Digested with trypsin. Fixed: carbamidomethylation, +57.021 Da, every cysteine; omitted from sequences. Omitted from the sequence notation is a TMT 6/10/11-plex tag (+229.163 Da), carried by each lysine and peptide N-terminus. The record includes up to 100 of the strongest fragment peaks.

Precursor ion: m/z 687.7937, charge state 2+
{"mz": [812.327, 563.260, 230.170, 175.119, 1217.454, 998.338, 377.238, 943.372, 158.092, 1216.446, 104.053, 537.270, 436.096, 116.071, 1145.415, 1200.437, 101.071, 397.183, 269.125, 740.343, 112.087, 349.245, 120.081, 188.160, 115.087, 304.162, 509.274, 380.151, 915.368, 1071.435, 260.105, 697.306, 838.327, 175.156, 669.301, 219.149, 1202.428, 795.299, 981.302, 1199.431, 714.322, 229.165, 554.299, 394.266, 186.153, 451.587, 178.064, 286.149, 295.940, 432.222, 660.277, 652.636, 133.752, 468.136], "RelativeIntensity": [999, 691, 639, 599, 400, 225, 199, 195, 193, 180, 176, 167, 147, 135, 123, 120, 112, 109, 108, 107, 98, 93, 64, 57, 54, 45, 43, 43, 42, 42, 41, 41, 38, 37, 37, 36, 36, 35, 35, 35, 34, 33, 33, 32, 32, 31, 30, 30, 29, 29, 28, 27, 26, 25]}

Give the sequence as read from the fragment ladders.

The precursor has m/z 687.7937 and charge 2+, which gives a neutral mass of 1373.573 Da.

Take water plus a proton (19.018) as the start and read the y series from the C-terminus:
y1 175.119: +156.101 = R
y2 304.162: +129.043 = E
y3 432.222: +128.060 = Q
y4 563.260: +131.038 = M
y6 838.327: +275.067 = maybe C(+57.02) + D; order not shown
y7 998.338: +160.011 = C(+57.02)
Spacing between the final y ion and MH+: 376.24 = F with the terminal +229.16

Here is the b series, read from the N-terminus and starting from a proton (1.007):
b1 377.238: +376.231 = F with the terminal +229.16
b2 537.270: +160.032 = C(+57.02)
b3 697.306: +160.036 = C(+57.02)
b4 812.327: +115.021 = D
b5 943.372: +131.045 = M
b6 1071.435: +128.063 = Q
MH+ less water exceeds the last b ion by 285.13, corresponding to maybe E + R, or V + W; order not shown

We match the spectrum to FCCDMQER, calculated mass 1373.573 Da.

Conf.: firm, 99%
Peak assignments: Imm-Q 101.07 | Imm-M 104.05 | Imm-R-NH3 112.09 | Imm-F 120.08 | y1-NH3 158.09 | y1 175.12 | cleaved tag 230.17 | internal-MQ 260.11 | y2-H2O 286.15 | y2 304.16 | a1 349.25 | b1 377.24 | y3 432.22 | internal-CCD 436.10 | a2 509.27 | b2 537.27 | y4 563.26 | y5-H2O 660.28 | a3 669.30 | b3 697.31 | b4 812.33 | y6 838.33 | a5 915.37 | b5 943.37 | y7 998.34 | b6 1071.44